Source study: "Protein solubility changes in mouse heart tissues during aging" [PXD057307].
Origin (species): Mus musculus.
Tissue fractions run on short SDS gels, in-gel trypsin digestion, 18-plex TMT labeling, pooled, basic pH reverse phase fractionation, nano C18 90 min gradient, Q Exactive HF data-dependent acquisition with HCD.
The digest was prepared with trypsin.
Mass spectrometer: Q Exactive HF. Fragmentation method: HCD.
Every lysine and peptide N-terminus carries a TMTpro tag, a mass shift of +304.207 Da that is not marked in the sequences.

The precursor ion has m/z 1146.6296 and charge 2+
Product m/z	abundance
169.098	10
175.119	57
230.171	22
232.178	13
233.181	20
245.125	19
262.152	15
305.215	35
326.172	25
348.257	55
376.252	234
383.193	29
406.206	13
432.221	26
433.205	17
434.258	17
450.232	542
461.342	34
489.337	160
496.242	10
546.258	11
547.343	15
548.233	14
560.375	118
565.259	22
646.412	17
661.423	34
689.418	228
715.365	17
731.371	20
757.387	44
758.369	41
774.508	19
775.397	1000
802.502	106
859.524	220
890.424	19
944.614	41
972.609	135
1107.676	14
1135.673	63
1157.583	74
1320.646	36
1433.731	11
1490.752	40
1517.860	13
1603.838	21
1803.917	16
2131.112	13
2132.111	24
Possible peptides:
  AIAELGIYPAVDPLDSTSR, 99%
Formula: C96[13C]7H167N23[15N]2O33
Monoisotopic mass: 2291.2334 Da
Error: +4.9 ppm
Bond coverage: 14 of 18
Organism: Mus musculus
Observed mass: 2291.245 Da
Order taken from the database: P9-V11, P13-L14, S16-T17
Interpreted peaks: 175.119 (y1) | 262.152 (y2) | 450.232 (y4) | 565.259 (y5) | 775.397 (y7) | 890.424 (y8) | 1157.583 (y11) | 1320.646 (y12) | 1433.731 (y13) | 1490.752 (y14) | 1603.838 (y15) | 1803.917 (y17) | 376.252 (b1) | 489.337 (b2) | 560.375 (b3) | 689.418 (b4) | 802.502 (b5) | 859.524 (b6) | 972.609 (b7) | 1135.673 (b8) | 1517.860 (b12) | 245.125 (y2-NH3) | 432.221 (y4-H2O) | 433.205 (y4-NH3) | 548.233 (y5-NH3) | 757.387 (y7-H2O) | 758.369 (y7-NH3) | 348.257 (a1) | 461.342 (a2) | 661.423 (a4) | 774.508 (a5) | 944.614 (a7) | 1107.676 (a8) | 169.098 (int(PA)) | 326.172 (int(DPL)) | 383.193 (int(PAVD)) | 305.215 (cleaved tag)